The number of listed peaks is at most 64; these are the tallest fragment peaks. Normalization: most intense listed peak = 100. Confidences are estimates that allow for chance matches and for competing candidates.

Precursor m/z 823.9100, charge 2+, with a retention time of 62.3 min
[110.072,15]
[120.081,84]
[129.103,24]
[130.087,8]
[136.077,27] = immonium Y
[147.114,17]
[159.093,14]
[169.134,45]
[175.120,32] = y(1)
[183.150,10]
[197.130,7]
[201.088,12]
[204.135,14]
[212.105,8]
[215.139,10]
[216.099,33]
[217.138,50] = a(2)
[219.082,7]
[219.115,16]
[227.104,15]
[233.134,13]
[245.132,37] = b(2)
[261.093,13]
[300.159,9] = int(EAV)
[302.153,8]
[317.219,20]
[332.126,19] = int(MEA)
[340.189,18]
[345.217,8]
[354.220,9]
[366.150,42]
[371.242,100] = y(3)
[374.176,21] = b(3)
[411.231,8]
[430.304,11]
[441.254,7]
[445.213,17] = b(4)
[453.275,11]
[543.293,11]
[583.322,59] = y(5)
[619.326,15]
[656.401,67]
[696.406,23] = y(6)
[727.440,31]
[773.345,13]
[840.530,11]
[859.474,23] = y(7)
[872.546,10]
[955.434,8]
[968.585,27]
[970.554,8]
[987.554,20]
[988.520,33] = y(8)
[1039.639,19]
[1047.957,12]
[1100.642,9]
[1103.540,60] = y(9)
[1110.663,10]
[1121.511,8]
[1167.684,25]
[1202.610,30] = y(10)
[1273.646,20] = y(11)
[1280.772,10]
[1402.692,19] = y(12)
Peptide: LMEAVDEYIPDPVR, 99%
Mods: none | Molecular formula: C73H115N17O24S | Calculated monoisotopic mass: 1645.8022 Da | Error: +2.0 ppm | Share of listed intensity explained: 41% | Backbone bonds with an ion: 10 of 13 | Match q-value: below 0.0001 | Neutral mass: 1645.805 Da
Probable second peptide in the scan: FAM(ox)LGAAGAIAPEILGK/2 at m/z 823.45, with y(1) 147.114, y(2) 204.135, b(2) 219.115, y(3) 317.219, b(3) 366.150, y(4) 430.304, y(6) 656.401, y(7) 727.440, y(10) 968.585, y(12) 1110.663, y(13) 1167.684

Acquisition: The protein sample was treated with trypsin for digestion. The data were collected using HCD fragmentation.